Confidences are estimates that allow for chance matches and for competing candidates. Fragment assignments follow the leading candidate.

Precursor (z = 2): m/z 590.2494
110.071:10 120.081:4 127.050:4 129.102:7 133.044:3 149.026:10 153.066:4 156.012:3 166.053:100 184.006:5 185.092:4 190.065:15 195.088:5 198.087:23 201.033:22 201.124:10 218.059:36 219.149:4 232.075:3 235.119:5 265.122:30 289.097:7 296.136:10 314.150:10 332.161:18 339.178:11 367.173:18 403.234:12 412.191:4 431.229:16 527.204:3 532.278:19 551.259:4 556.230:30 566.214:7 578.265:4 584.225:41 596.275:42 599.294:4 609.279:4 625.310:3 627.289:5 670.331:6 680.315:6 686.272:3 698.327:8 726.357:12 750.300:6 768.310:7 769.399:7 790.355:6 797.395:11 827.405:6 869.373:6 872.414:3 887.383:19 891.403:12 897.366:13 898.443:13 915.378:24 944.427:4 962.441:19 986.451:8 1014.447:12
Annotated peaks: 166.053 (y1); 265.122 (y2); 412.191 (y3); 596.275 (y5); 367.173 (y6^2+); 790.355 (y7); 891.403 (y8); 962.441 (y9); 218.059 (b2); 289.097 (b3); 584.225 (b6); 768.310 (b8); 915.378 (b9); 1014.447 (b10); 201.124 (y2-CH4SO); 532.278 (y5-CH4SO); 578.265 (y5-H2O); 726.357 (y7-CH4SO); 827.405 (y8-CH4SO); 898.443 (y9-CH4SO); 944.427 (y9-H2O); 566.214 (b6-H2O); 750.300 (b8-H2O); 897.366 (b9-H2O); 190.065 (a2); 556.230 (a6); 887.383 (a9); 986.451 (a10); 185.092 (int PS); 195.088 (int GH); 232.075 (int C(+57.02)A); 235.119 (int HP); 296.136 (int TGH); 314.150 (int PSF-H2O); 332.161 (int PSF); 431.229 (int PSFV); 110.071 (imm H); 120.081 (imm F); 133.044 (imm C(cam))
Putative peptide: GC(+57.02)ATGHPSFVM(+15.99)
Conf.: 99%
Mods: carbamidomethylation on C2 and oxidation on M11
Formula: C49H74N14O16S2
Theoretical neutral mass: 1178.4849 Da
Mass error: -0.5 ppm
Matched intensity: 77%
Organism: Caenorhabditis elegans
Observed mass: 1178.484 Da
Peptide ends: one end was not made by the enzyme
Residues whose order the peaks leave open: G1-C2, P7-S8

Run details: The sample comes from Caenorhabditis elegans. Sample conditions: strain: syp-4::ha(ie29); gfp::cosa-1(meIs8); genotype: HA-tagged SYP-4, GFP-tagged COSA-1; material: meiotic nuclei from germline; time: young adult (48 hours after L1); medium: peptone-enriched nematode growth medium with E. coli OP50; treatment: bait: anti-HA antibody (SYP-4::HA); extract: anti-HA immunoprecipitation, in-gel digestion. enzyme=chymotrypsin.